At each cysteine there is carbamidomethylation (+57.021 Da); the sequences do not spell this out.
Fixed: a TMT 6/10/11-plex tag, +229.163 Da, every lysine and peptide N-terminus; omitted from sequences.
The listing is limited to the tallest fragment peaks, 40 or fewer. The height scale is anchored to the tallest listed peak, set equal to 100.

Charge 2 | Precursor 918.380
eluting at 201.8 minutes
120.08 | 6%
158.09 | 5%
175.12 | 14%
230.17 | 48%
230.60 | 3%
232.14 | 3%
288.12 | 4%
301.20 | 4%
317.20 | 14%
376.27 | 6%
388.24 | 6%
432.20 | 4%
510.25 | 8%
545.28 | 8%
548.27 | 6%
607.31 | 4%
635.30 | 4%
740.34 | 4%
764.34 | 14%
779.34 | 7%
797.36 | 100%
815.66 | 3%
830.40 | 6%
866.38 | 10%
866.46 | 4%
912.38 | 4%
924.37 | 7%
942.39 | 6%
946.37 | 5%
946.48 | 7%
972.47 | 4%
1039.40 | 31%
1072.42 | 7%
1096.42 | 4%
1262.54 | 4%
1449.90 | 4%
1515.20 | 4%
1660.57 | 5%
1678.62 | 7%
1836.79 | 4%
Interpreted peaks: 120.08 = F immonium, 158.09 = y1-NH3, 175.12 = y1, 230.17 = whole tag, 232.14 = y2, 288.12 = int GTE, 317.20 = b1, 388.24 = b2, 510.25 = y4, 548.27 = b3, 607.31 = a4, 635.30 = b4, 740.34 = y6, 764.34 = b5, 779.34 = y7-H2O, 797.36 = y7, 912.38 = y8, 924.37 = b6, 1039.40 = b7, 1072.42 = y9, 1096.42 = b8
Candidates, best first: {"SACSECDGTEFMGR": "confident, 99%"}
Monoisotopic mass: 1834.7487 Da; Bond coverage: 11 of 13; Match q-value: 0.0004; From protein: RRM domain-containing protein (CHLRE_09g392350v5, A0A2K3DDE6); Protein positions: 58-71; Taxon: Chlamydomonas reinhardtii; Measured neutral mass: 1834.745 Da; Stretches of unproven order: T9-E10, F11-M12

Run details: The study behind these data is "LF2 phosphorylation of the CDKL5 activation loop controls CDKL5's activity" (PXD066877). Origin (species): Chlamydomonas reinhardtii. The sample: method: TMT 6-plex, Q Exactive Plus. Protease for the digest: trypsin. The fragmentation method was HCD.